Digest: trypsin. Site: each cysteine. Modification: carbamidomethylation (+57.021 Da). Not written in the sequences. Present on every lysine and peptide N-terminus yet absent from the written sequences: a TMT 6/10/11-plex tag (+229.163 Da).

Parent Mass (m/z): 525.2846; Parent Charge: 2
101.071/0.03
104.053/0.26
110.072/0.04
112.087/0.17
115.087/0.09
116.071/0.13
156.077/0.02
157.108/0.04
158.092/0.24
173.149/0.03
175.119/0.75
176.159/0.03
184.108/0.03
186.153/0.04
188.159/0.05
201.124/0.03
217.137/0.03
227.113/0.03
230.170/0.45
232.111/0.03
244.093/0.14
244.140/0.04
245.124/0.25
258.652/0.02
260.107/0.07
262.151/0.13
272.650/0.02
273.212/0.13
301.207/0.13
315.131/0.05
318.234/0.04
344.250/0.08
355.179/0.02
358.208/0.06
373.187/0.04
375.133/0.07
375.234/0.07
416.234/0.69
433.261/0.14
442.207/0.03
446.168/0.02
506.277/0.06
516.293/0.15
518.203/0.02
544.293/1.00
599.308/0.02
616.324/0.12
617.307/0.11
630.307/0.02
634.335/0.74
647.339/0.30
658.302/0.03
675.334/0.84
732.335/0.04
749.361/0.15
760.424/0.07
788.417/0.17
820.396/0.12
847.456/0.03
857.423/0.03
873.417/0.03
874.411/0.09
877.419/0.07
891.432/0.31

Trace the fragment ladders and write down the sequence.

A neutral mass of 1048.555 Da follows from the precursor at m/z 525.2846 with charge 2+.

y ladder as read from the C-terminus, with water plus a proton (19.018) as the base:
y1 175.119: +156.101 = R
y2 262.151: +87.032 = S
y3 375.234: +113.083 = L/I
y4 506.277: +131.043 = M
y5 634.335: +128.058 = Q
y6 749.361: +115.026 = D
Going from the last y ion to the whole peptide (MH+): 300.20 = A with the terminal +229.16

From a start of one proton (1.007), the b ions read from the N-terminal end:
b1 301.207: +300.200 = A with the terminal +229.16
b2 416.234: +115.027 = D
b3 544.293: +128.059 = Q
b4 675.334: +131.041 = M
b5 788.417: +113.083 = L/I
Gap from the last b ion to MH+ - H2O: 243.13 = perhaps R + S (order unknown)

The matched peptide reads ADQMISR and has a calculated mass of 1048.554 Da. The mass differences alone cannot distinguish L from I.

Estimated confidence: 99%
Fragment matches: imm Q 101.071, imm M 104.053, imm R-NH3 112.087, y1-H2O 157.108, y1-NH3 158.092, y1 175.119, internal-IS 201.124, tag ion 230.170, internal-QM-CO 232.111, internal-DQ 244.093, y2-H2O 244.140, y2-NH3 245.124, internal-QM 260.107, y2 262.151, a1 273.212, b1 301.207, y3-NH3 358.208, internal-DQM 375.133, y3 375.234, b2 416.234, y4 506.277, a3 516.293, b3 544.293, y5-H2O 616.324, y5-NH3 617.307, y5 634.335, a4 647.339, b4-NH3 658.302, b4 675.334, y6-NH3 732.335, y6 749.361, a5 760.424, b5 788.417